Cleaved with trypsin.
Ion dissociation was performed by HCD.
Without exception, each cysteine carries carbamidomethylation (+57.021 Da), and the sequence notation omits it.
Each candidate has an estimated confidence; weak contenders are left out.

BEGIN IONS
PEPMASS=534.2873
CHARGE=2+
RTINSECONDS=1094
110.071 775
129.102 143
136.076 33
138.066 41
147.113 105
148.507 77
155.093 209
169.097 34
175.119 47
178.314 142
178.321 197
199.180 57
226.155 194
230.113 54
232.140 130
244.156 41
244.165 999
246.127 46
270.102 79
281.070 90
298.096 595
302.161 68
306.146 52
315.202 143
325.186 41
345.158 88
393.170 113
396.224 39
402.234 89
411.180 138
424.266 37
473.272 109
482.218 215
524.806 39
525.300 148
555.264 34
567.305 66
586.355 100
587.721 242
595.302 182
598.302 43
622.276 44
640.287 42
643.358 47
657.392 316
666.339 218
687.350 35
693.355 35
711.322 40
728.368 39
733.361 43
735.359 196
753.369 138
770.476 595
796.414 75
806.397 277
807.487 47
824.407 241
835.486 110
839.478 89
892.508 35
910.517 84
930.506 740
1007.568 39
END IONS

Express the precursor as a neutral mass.
Multiplying (m/z − 1.00728) by 2 gives a neutral mass of 1066.560 Da.

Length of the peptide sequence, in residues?
The peptide is 10 residues long.

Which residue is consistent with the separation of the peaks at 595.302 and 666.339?
gap=71.037; residue=alanine (A); residue mass=71.037

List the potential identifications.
{"HCLAIASAPK": "confident, 99%"}

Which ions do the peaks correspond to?
imm. H = 110.071 | y1-H2O = 129.102 | y1 = 147.113 | int AP = 169.097 | y2-H2O = 226.155 | int ASA = 230.113 | y2 = 244.165 | a2 = 270.102 | b2 = 298.096 | y3 = 315.202 | int CLA = 345.158 | b3-H2O = 393.170 | y4 = 402.234 | b3 = 411.180 | y5 = 473.272 | b4 = 482.218 | a5 = 567.305 | y6 = 586.355 | b5 = 595.302 | y7 = 657.392 | b6 = 666.339 | b7-H2O = 735.359 | b7 = 753.369 | y8 = 770.476 | a8 = 796.414 | b8-H2O = 806.397 | b8 = 824.407 | y9 = 930.506

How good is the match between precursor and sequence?
From the calculated m/z, 534.2870, an error of +0.7 ppm follows.